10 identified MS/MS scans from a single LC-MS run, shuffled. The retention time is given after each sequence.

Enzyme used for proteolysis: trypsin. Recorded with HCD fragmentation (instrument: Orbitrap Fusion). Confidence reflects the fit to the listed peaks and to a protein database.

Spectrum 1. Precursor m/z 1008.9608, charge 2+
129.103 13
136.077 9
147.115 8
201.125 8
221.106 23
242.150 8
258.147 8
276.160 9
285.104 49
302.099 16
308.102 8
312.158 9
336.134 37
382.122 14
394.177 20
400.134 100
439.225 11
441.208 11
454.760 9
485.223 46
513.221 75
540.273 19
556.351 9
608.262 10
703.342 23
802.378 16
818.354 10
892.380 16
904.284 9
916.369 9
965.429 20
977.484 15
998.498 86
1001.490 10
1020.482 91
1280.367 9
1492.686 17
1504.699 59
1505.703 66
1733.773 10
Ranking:
1) M(+15.99)HDIPVDEVFDYTYEK	99%
Fragment annotation:
129.103,y1-H2O
136.077,imm Y
147.115,y1
221.106,b2-CH4SO
258.147,y2-H2O
276.160,y2
285.104,b2
312.158,internal PVD
336.134,b3-CH4SO
382.122,b3-H2O
400.134,b3
439.225,y3
485.223,a4
513.221,b4
540.273,y4
703.342,y5
818.354,y6
965.429,y7
1504.699,y12
1505.703,y12 M+1
Eluted at 71.7 min

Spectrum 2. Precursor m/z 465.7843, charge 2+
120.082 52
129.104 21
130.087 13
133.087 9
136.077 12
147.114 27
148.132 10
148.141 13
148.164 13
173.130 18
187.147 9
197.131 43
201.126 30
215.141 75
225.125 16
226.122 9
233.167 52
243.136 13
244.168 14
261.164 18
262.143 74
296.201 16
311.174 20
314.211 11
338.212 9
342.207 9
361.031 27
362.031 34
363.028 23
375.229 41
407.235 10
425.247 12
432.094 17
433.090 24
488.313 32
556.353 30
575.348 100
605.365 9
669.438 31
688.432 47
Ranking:
1) ELLSLIDK	98%
Fragment annotation:
129.104,y1-H2O
130.087,y1-NH3
147.114,y1
173.130,internal LS-CO
201.126,internal LS
215.141,a2
225.125,b2-H2O
243.136,b2
262.143,y2
296.201,internal LLS-H2O
314.211,internal LLS
338.212,b3-H2O
342.207,internal LID
375.229,y3
425.247,b4-H2O
488.313,y4
575.348,y5
688.432,y6
Eluted at 60.2 min

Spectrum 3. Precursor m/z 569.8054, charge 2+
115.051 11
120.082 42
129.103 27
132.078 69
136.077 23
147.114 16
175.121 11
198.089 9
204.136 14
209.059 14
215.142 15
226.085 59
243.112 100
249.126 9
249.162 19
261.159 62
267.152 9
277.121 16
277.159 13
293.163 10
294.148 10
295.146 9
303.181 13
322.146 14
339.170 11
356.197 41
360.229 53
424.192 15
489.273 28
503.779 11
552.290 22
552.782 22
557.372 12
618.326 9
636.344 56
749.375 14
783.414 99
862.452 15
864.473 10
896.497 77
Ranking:
1) NQLFFEVGGK	99%
Fragment annotation:
115.051,internal GG
120.082,imm F
129.103,y1-H2O
147.114,y1
204.136,y2
226.085,b2-NH3
243.112,b2
249.126,internal FE-CO
261.159,y3
267.152,internal FF-CO
277.121,internal FE
295.146,internal FF
339.170,b3-NH3
356.197,b3
360.229,y4
424.192,internal FFE
489.273,y5
503.779,y9-H2O²⁺
618.326,y6-H2O
636.344,y6
783.414,y7
896.497,y8
Eluted at 58.8 min

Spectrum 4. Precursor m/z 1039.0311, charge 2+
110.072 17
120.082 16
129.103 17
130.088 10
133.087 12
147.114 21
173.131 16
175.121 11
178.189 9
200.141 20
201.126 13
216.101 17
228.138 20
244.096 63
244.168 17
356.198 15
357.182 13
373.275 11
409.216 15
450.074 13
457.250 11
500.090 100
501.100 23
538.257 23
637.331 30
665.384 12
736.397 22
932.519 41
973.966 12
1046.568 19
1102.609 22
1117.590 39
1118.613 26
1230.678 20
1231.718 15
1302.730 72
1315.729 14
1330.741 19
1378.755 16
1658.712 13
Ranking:
1) NEIDNNFLANPVVVEFDK	99%
Fragment annotation:
120.082,imm F
129.103,y1-H2O
130.088,y1-NH3
147.114,y1
216.101,a2
244.096,b2
357.182,b3
409.216,y3
538.257,y4
637.331,y5
736.397,y6
932.519,y8
1046.568,y9
1117.590,y10
1230.678,y11
Eluted at 99.5 min

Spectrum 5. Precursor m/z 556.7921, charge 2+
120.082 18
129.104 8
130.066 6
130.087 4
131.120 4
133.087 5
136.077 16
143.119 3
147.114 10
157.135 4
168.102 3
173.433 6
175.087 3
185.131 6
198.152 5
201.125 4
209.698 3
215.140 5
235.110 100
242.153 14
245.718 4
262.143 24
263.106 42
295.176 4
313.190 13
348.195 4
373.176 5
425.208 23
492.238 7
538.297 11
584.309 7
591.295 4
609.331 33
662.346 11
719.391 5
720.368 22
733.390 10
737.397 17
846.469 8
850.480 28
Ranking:
1) DFLQALYDK	99%
Fragment annotation:
120.082,imm F
129.104,y1-H2O
130.087,y1-NH3
136.077,imm Y
147.114,y1
157.135,internal AL-CO
185.131,internal AL
235.110,a2
242.153,internal LQ
262.143,y2
263.106,b2
313.190,internal LQA
348.195,a3
425.208,y3
538.297,y4
609.331,y5
719.391,y6-H2O
720.368,y6-NH3
737.397,y6
850.480,y7
Probable second peptide in the scan: VADNLAIQLAAVTEDK [z=3] - y4 492.238, b6 584.309, y6 662.346, y8 846.469
Eluted at 81.4 min

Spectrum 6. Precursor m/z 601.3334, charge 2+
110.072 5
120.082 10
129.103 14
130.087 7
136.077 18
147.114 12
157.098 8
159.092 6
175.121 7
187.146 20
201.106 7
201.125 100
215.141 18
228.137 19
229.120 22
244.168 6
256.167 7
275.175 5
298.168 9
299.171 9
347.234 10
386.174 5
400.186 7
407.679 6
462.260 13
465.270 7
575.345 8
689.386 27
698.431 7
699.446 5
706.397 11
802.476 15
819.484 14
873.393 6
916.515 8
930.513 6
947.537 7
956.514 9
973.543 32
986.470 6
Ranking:
1) DLGNINIDSIK	99%
Fragment annotation:
129.103,y1-H2O
130.087,y1-NH3
147.114,y1
201.125,a2
228.137,internal NI
229.120,b2
347.234,y3
400.186,b4
462.260,y4
575.345,y5
689.386,y6
802.476,y7
916.515,y8
956.514,y9-NH3
973.543,y9
Eluted at 61.9 min

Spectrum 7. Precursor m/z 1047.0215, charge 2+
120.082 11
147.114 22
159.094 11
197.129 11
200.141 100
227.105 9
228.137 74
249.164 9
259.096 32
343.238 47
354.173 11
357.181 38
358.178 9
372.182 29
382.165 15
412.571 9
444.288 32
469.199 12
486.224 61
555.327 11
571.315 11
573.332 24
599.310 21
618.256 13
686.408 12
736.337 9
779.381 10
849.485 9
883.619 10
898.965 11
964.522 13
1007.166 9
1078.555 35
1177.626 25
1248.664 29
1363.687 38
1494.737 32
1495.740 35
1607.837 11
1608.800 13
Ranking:
1) NIEELMDAVDNYIETPVK	99%
Fragment annotation:
147.114,y1
197.129,internal PV
200.141,a2
228.137,b2
259.096,internal EE
343.238,y3
354.173,internal IEE-H2O
357.181,b3
372.182,internal IEE
444.288,y4
469.199,b4-NH3
486.224,b4
555.327,y5-H2O
571.315,a5
573.332,y5
599.310,b5
686.408,y6
849.485,y7
1078.555,y9
1177.626,y10
1248.664,y11
1363.687,y12
1494.737,y13
1495.740,y13 M+1
Eluted at 115.8 min

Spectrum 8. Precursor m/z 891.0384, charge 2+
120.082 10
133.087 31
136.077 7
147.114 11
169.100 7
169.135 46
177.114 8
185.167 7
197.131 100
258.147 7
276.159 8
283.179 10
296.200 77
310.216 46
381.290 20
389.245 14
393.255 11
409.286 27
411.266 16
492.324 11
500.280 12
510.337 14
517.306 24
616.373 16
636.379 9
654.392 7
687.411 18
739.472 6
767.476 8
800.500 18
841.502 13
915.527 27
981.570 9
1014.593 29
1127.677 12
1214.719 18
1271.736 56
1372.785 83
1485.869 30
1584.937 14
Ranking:
1) VPVITGSLVDLAVQLEK	99%
Fragment annotation:
147.114,y1
169.135,a2
197.131,b2
258.147,y2-H2O
276.159,y2
296.200,b3
310.216,internal PVI
381.290,a4
389.245,y3
409.286,b4
411.266,internal PVIT
492.324,b5-H2O
500.280,y4-NH3
510.337,b5
517.306,y4
616.373,y5
636.379,b7-H2O
654.392,b7
687.411,y6
767.476,b8
800.500,y7
841.502,y16²⁺
915.527,y8
981.570,b10
1014.593,y9
1127.677,y10
1214.719,y11
1271.736,y12
1372.785,y13
1485.869,y14
1584.937,y15
Eluted at 108.7 min

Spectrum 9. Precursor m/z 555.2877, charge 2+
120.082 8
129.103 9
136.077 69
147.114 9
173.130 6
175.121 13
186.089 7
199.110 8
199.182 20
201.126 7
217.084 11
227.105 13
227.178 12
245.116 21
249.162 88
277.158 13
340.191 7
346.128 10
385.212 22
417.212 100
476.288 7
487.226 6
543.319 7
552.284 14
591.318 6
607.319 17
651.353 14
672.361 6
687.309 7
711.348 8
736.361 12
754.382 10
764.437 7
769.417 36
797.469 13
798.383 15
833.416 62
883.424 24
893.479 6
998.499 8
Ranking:
1) TDELVVYDR	90%
Fragment annotation:
136.077,imm Y
175.121,y1
217.084,b2
346.128,b3
552.284,y4
651.353,y5
764.437,y6
893.479,y7
Eluted at 17.7 min

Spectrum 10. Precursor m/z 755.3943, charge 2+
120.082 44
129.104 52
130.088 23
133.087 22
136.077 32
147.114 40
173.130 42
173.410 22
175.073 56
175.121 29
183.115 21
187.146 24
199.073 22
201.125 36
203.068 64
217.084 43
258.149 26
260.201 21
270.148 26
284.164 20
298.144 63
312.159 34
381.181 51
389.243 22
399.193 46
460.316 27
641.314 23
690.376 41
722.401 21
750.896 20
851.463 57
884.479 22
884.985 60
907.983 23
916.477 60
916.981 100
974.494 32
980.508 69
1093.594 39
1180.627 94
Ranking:
1) ESISLEEFDSLIK	99%
Fragment annotation:
120.082,imm F
129.104,y1-H2O
130.088,y1-NH3
147.114,y1
199.073,b2-H2O
217.084,b2
260.201,y2
312.159,b3-H2O
399.193,b4-H2O
460.316,y4
641.314,b6-H2O
851.463,y7
980.508,y8
1093.594,y9
1180.627,y10
Eluted at 97.7 min